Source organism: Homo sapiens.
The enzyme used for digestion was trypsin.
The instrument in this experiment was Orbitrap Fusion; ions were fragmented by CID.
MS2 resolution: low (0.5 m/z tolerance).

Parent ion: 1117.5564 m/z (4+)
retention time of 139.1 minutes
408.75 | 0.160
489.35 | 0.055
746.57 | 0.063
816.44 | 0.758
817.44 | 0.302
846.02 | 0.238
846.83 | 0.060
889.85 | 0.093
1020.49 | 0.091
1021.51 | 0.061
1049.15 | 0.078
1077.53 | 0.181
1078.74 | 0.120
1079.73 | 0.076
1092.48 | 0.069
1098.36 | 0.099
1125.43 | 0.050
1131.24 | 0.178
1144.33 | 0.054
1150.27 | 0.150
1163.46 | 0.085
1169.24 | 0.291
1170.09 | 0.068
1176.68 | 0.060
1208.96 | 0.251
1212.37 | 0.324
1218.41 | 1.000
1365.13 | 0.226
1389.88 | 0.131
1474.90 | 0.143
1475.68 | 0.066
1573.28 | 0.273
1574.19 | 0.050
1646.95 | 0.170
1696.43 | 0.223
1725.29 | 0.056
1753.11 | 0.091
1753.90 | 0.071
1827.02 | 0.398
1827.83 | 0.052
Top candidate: HRIELTVDGNQVEAQSPNPASTSADTNDPVFVGGFPDDLK[+229.1629] (0.90)
Chemical formula: C190[13C]4H301N52[15N]O68
Precursor mass error: +3.0 ppm
Share of listed intensity explained: 56%
Backbone bonds with an ion: 11 of 39
Species: Homo sapiens
Precursor neutral mass: 4466.196 Da
Identified fragments:
1218.41: b35^3+
816.44: y5
817.44: y5 isotope
1169.24: b34^3+
846.02: b15^2+
1077.53: y8
1131.24: b32^3+
408.75: y5^2+
1150.27: b33^3+
1474.90: b28^2+
889.85: b16^2+
1753.11: b34^2+
1020.49: y7
1049.15: b30^3+
746.57: b13^2+
1176.68: y9
489.35: y2